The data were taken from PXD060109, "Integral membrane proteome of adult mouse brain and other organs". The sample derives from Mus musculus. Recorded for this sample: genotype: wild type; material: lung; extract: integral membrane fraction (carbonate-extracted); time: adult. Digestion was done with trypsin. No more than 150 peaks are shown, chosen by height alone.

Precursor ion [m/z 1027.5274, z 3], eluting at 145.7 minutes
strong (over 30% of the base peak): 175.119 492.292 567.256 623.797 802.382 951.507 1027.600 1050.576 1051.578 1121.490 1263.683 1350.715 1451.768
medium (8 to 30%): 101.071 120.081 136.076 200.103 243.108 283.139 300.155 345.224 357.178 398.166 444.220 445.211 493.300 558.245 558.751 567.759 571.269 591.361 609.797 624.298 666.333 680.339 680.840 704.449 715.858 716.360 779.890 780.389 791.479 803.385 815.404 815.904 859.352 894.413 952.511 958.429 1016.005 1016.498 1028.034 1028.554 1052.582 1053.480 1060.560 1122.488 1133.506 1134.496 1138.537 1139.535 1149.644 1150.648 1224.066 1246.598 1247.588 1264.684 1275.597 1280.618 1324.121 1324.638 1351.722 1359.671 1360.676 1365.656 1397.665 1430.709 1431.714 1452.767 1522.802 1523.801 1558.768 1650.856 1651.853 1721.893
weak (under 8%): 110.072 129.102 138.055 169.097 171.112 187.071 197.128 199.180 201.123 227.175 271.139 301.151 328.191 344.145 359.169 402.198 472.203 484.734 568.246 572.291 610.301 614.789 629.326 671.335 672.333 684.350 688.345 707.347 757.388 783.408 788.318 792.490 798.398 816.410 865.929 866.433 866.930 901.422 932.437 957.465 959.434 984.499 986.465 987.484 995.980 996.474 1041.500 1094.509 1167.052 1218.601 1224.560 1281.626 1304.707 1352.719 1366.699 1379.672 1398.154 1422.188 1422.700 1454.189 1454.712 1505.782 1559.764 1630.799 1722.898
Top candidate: TEGRPFNPSM[+15.9949]LLAQATSNVVC[+57.0215]SLVFGIR [0.99]
Modifications: oxidation on M10 and carbamidomethylation on C21
Chemical formula: C134H218N38O41S2
Calculated monoisotopic mass: 3079.5583 Da
Error: +0.7 ppm
Intensity explained: 68%
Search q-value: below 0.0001
Fragment annotation:
y(9): 1050.58
y(8): 951.51
b(11)^2: 623.80
y(9) iso1: 1051.58
y(4): 492.29
b(7): 802.38
y(12): 1350.72
y(13): 1451.77
b(10)^2: 567.26
y(1): 175.12
y(11): 1263.68
y(3): 345.22
y(7): 791.48
y(13) iso1: 1452.77
y(14): 1522.80
y(5): 591.36
y(8) iso1: 952.51
y(10): 1149.64
b(11)^2 iso1: 624.30
b(13): 1430.71
b(10)-H2O^2: 558.25
b(12)^2: 680.34
y(12) iso1: 1351.72
b(13)^2: 715.86
b(15)^2: 815.40
b(12): 1359.67
y(11) iso1: 1264.68
b(11): 1246.60
b(10): 1133.51
b(7) iso1: 803.39
b(19)^2 iso1: 1016.50
b(12)^2 iso1: 680.84
b(14)^2: 779.89
y(14) iso1: 1523.80
b(10)-H2O^2 iso1: 558.75
b(4): 444.22
AQ internal: 200.10
Imm-F: 120.08
b(13)^2 iso1: 716.36
b(19)^2: 1016.01
b(13) iso1: 1431.71
b(15)^2 iso1: 815.90
QAT-H2O internal: 283.14
b(12) iso1: 1360.68
Imm-Q: 101.07
y(16): 1721.89
b(10)^2 iso1: 567.76
y(10) iso1: 1150.65
y(15): 1650.86
y(4) iso1: 493.30
PSM[+15.9949]L internal: 445.21
y(15) iso1: 1651.85
y(6): 704.45
b(14): 1558.77
b(14)^2 iso1: 780.39
y(9) iso2: 1052.58
b(9)-H2O^2: 484.73
b(6): 688.35
b(14) iso1: 1559.76
y(16) iso1: 1722.90
b(9): 986.47
b(15)^2 iso2: 816.41
SL internal: 201.12
PFN internal: 359.17
LL-CO internal: 199.18
LL internal: 227.18
a(11): 1218.60
EG internal: 187.07
b(16)^2 iso1: 866.43
b(5)^2: 271.14
b(13)-NH3^2: 707.35
b(11)-H2O^2: 614.79
y(12) iso2: 1352.72
b(16)^2: 865.93
TSNV internal: 402.20
y(14)-NH3: 1505.78
GI internal: 171.11
b(12)-H2O^2: 671.34
QAT internal: 301.15
b(18)-H2O^2: 957.47
b(16)^2 iso2: 866.93